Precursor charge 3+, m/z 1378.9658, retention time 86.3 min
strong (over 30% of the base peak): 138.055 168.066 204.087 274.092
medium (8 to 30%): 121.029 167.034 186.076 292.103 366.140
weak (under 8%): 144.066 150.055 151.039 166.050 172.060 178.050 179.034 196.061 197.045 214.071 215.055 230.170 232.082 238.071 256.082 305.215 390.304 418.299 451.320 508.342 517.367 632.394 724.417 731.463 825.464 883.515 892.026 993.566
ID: [TMTpro]-IVDVNLTSEGK[TMTpro] with an N-glycan of about 2352 Da, composition not settled
Reliability: probable, 90%
Annotated peaks:
138.06: oxonium HexNAc fragment
204.09: oxonium HexNAc
274.09: oxonium NeuAc-H2O
168.07: oxonium HexNAc-2H2O
186.08: oxonium HexNAc-H2O
366.14: oxonium HexHexNAc
292.10: oxonium NeuAc
144.07: oxonium HexNAc fragment
632.39: b3
993.57: Y1^2
418.30: b1
508.34: y2
451.32: y1
390.30: a1
724.42: y4
305.22: tag ion
892.03: Y0^2
825.46: y5
517.37: b2
731.46: b4

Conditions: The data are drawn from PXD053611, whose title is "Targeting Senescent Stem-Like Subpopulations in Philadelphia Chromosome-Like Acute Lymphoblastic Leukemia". The specimen is from Mus musculus. Enzyme used for proteolysis: trypsin. The spectra come from Q Exactive HF, and fragmentation was by HCD.